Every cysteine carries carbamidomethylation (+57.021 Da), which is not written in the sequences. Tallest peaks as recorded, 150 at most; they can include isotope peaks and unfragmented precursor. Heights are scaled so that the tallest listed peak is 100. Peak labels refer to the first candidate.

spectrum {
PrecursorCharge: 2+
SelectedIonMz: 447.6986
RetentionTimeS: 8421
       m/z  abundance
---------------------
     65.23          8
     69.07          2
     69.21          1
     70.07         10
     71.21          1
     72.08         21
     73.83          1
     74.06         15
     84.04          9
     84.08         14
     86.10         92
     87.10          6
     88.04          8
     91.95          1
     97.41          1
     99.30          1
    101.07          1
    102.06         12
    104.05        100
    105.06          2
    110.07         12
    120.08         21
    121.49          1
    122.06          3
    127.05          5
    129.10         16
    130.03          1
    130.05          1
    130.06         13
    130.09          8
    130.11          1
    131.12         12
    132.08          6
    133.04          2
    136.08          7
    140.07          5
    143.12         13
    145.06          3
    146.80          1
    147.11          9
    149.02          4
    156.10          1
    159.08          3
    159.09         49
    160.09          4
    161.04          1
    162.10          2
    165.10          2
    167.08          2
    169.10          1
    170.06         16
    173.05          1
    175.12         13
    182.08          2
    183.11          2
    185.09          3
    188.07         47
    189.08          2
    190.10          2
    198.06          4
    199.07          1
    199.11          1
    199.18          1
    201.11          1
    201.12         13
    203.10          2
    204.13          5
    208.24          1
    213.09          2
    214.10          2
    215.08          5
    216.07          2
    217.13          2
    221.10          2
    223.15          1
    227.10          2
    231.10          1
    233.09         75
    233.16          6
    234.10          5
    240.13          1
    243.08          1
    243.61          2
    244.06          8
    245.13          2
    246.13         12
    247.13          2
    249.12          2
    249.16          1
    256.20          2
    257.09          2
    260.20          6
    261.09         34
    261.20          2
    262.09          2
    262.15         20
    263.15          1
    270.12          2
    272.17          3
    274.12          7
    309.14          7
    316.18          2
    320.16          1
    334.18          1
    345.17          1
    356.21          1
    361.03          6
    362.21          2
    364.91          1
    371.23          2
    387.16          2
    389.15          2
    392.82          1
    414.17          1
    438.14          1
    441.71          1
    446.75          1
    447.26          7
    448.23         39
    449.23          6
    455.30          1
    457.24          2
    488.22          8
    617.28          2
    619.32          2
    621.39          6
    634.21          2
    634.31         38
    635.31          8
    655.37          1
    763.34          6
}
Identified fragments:
84.04 → imm. E-H2O
84.08 → imm. K-NH3
88.04 → imm. D
102.06 → imm. E
104.05 → imm. M
105.06 → imm. M 13C
129.10 → y(1)-H2O+
130.09 → y(1)-NH3+
147.11 → y(1)+
159.09 → imm. W
160.09 → imm. W 13C
233.09 → a(2)+
234.10 → a(2)+ 13C
243.08 → b(2)-H2O+
261.09 → b(2)+
262.09 → b(2)+ 13C
309.14 → y(4)-NH3++
617.28 → y(4)-NH3+
634.31 → y(4)+
635.31 → y(4)+ 13C
763.34 → y(5)+
Best hit: MEWWDK (prob. 25%); else MEDTRDK (prob. 5%)
More than one peptide fits the precursor and some of the fragments.
Measured neutral mass: 893.383 Da

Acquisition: Derived from Homo sapiens. The sample: material: glioblastoma cell line cells. Fragmentation | HCD.